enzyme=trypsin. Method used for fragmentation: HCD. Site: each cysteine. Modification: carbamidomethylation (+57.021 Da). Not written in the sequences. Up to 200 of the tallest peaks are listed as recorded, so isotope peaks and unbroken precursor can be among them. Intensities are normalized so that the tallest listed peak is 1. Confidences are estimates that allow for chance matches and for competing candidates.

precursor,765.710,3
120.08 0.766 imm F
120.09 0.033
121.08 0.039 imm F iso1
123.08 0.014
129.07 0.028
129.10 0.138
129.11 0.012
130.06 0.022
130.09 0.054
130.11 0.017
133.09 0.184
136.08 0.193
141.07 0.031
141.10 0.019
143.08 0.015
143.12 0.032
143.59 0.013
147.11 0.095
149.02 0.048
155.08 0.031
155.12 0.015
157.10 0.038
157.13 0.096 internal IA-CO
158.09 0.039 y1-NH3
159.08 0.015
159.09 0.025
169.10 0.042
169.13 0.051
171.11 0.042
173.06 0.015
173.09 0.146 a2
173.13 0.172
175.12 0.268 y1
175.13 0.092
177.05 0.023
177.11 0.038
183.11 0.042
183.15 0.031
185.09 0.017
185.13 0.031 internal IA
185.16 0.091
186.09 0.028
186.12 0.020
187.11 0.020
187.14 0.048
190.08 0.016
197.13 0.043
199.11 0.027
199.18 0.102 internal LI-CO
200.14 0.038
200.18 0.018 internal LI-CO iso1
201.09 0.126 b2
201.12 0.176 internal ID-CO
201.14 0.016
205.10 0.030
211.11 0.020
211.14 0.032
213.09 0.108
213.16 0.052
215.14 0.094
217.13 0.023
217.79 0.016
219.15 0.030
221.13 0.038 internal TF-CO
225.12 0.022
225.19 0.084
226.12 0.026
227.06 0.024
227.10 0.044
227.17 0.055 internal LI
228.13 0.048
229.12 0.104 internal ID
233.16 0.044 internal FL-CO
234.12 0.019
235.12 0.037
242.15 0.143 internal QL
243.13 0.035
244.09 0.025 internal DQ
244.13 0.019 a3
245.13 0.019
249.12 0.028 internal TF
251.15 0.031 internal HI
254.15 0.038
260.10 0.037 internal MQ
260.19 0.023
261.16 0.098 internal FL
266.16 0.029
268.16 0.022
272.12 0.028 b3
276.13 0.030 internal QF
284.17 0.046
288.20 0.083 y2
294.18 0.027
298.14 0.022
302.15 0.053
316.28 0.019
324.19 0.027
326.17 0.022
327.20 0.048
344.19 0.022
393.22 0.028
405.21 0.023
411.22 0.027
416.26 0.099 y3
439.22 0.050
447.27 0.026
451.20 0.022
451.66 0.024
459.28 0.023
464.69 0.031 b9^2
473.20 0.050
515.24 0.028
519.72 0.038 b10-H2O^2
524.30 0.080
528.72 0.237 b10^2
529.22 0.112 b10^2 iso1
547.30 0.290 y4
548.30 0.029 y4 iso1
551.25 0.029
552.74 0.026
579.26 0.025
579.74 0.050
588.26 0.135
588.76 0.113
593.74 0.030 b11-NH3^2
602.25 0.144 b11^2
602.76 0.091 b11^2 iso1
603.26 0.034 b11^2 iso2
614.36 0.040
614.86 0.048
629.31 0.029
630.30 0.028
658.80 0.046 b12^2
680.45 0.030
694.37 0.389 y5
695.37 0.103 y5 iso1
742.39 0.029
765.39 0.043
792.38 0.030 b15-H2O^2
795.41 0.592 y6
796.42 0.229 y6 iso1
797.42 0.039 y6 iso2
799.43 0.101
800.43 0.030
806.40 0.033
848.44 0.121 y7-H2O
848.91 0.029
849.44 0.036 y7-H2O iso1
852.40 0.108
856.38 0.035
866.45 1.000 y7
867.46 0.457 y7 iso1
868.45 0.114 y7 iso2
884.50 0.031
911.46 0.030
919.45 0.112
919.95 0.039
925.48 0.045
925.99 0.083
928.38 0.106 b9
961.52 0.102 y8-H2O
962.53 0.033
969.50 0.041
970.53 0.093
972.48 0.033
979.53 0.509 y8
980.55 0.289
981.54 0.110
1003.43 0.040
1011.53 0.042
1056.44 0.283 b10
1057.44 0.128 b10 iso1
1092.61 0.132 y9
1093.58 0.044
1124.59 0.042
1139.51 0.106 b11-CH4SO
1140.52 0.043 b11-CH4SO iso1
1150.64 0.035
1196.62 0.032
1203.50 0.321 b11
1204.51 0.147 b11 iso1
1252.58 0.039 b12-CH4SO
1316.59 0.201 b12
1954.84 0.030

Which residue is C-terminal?
Arginine [R].

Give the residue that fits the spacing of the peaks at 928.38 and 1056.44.
Observed 128.06, residue mass 128.06, matched to glutamine (Q).

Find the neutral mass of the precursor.
Applying (m/z − 1.00728) × 3 yields 2294.108 Da.

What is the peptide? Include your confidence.
  AEAM[Oxidation]SGHIDQFLIATFMQLR, 99%

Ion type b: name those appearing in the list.
b2, b3, b9, b10, b11 and b12.

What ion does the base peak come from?
Ion: y7. m/z: 866.45. Corresponds to the last 7 residues (ATFMQLR), charge 1+.

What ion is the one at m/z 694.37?
m/z 694.37 is labelled y5, which refers to the last 5 residues (FMQLR), charge 1+.

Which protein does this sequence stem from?
Cytoskeleton-associated protein 5 (CKAP5, Q14008), residues 1574 to 1593.